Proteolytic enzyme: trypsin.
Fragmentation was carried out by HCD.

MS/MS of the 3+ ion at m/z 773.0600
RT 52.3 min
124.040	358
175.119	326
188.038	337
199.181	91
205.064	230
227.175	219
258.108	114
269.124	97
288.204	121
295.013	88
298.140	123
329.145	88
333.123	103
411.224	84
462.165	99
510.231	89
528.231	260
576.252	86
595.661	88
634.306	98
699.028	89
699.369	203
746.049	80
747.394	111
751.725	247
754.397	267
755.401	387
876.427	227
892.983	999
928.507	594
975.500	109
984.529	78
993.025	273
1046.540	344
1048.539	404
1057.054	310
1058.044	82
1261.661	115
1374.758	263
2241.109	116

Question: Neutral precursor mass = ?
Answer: Neutral mass = 3 × (m/z − 1.00728) = 2316.158 Da.

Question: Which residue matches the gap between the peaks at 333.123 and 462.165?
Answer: Subtraction gives 129.042, which matches the residue mass of glutamate (E) (129.043).

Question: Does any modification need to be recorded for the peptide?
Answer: Yes. To be listed: oxidation on M2.

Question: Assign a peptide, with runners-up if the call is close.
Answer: GM(ox)QEAPEAILSKAVEIEEQTK
P(correct): 99%
Other possibilities: none close

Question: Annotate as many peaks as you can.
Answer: 199.18 int. IL-CO | 205.06 b2 | 227.18 int. IL | 258.11 int. QE | 269.12 b3-CH4SO | 298.14 int. EAP | 329.15 int. QEA | 333.12 b3 | 411.22 int. PEAI | 462.17 b4 | 634.31 y5 | 747.39 y6 | 751.73 precursor-CH4SO³⁺ | 876.43 y7 | 892.98 y16²⁺ | 928.51 y17²⁺ | 975.50 y8 | 993.03 y18²⁺ | 1046.54 y9 | 1048.54 y19-NH3²⁺ | 1057.05 y19²⁺ | 1261.66 y11 | 1374.76 y12

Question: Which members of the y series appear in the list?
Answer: y5, y6, y7, y8, y9, y11, y12, y16, y17, y18 and y19.